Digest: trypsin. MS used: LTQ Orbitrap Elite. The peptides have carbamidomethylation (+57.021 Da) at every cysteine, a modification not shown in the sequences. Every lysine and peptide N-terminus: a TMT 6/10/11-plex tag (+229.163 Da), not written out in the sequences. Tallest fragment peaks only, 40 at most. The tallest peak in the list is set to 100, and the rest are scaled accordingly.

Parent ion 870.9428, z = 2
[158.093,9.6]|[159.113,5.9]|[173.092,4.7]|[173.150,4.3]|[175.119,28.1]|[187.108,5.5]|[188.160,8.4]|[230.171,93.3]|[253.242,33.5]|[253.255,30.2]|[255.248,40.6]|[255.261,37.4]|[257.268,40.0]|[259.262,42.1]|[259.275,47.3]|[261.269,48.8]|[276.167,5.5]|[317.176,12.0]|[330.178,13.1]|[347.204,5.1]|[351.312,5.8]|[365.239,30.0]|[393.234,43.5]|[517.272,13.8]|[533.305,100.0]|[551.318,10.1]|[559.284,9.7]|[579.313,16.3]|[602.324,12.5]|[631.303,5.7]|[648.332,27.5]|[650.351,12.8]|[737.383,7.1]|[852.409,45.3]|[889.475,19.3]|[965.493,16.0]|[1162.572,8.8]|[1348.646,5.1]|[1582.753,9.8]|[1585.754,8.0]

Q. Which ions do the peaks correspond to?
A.
175.119	y1 +R
276.167	y2 +T
347.204	y3 +A
533.305	y5 +SV
648.332	y6 +N(deam)
889.475	y8 +LQ
1162.572	y11 +ASD
1348.646	y12 +W
393.234	b1 +Y
579.313	b2 +W
650.351	b3 +A
737.383	b4 +S
852.409	b5 +D
965.493	b6 +L
158.093	y1-17
330.178	y3-17
631.303	y6-17
365.239	a1
551.318	a2
159.113	internal SV-28
173.092	internal AT
187.108	internal SV
230.171	tag ion

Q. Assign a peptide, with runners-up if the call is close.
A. YWASDLQN(deam)SVATR, high

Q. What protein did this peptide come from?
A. Long-chain-acyl-CoA dehydrogenase (MGAL_10B011038, A0A8B6FHR5), residues 436 to 448.

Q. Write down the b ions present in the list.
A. b1, b2, b3, b4, b5 and b6.

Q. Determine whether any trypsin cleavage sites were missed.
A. None.

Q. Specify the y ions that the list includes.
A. y1, y2, y3, y5, y6, y8, y11 and y12.